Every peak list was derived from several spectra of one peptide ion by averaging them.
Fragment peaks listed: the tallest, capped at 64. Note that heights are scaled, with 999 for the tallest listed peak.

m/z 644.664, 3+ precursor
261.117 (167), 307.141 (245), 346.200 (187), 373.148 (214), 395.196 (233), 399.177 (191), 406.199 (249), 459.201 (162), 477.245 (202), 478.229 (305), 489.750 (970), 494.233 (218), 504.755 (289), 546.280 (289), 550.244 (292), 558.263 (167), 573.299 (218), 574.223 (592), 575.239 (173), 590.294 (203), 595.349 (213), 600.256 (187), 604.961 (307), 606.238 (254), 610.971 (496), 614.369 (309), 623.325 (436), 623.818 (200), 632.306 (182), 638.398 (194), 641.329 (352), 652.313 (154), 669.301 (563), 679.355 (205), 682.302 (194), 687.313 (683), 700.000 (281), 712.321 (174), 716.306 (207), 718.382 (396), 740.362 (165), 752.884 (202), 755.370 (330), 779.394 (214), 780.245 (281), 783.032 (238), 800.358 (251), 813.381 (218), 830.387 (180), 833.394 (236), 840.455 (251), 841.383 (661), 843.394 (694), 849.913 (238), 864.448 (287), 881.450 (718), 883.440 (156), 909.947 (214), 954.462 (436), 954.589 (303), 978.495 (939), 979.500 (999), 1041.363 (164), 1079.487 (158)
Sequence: LEESDLPGLPYLQAVC[Carbamidomethyl]K
Certainty: 99%
Modified residues: carbamidomethylation on C16
Molecular formula: C86H138N20O28S
Annotation: 307.14 is y2 +C[Carbamidomethyl]K, 406.20 is y3 +V, 477.25 is y4 +A, 718.38 is y6 +LQ, 881.45 is y7 +Y, 978.50 is y8 +P, 489.75 is y8^2, 546.28 is y9^2 +L, 623.33 is y11^2 +PG, 909.95 is y16^2, 459.20 is b4, 574.22 is b5 +D, 687.31 is b6 +L, 841.38 is b8 +PG, 954.46 is b9 +L, 669.30 is b6-H2O, 813.38 is a8, 261.12 is internal-PY, 573.30 is internal-PYLQA, 623.82 is y11^2+i, 979.50 is y8+i

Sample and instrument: organism=Zea mays. For these spectra the fragmentation method was CID.